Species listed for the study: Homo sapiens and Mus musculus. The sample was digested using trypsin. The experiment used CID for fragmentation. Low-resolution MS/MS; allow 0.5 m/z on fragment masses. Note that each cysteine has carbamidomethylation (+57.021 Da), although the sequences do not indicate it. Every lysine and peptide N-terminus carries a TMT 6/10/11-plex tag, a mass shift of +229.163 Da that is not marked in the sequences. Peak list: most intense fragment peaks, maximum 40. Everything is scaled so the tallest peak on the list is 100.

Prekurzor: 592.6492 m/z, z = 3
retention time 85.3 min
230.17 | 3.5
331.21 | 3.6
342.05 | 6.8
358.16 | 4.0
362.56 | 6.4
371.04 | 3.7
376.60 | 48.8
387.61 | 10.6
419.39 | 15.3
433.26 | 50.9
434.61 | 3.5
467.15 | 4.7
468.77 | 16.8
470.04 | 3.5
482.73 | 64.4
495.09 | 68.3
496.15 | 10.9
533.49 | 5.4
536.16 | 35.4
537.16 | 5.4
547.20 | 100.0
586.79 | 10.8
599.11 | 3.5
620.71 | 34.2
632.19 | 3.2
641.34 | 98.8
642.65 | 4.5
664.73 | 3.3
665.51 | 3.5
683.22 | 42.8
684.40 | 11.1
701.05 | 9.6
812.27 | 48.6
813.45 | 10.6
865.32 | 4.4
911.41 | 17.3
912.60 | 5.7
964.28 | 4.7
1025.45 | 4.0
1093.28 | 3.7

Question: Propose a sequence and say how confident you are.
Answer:
#1 QHPCLVEFCK (secure)

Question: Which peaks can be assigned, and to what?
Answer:
342.05  y3^2
376.60  b4^2
433.26  b5^2
467.15  a2
482.73  b6^2
495.09  b2
496.15  b2 M+1
536.16  y2
537.16  y2 M+1
547.20  b7^2
586.79  parent-H2O^3
620.71  b8^2
632.19  y8-H2O^2
641.34  y8^2
683.22  y3
684.40  y3 M+1
701.05  b9^2 or y9-H2O^2
812.27  y4
813.45  y4 M+1
865.32  b5
911.41  y5
912.60  y5 M+1
964.28  b6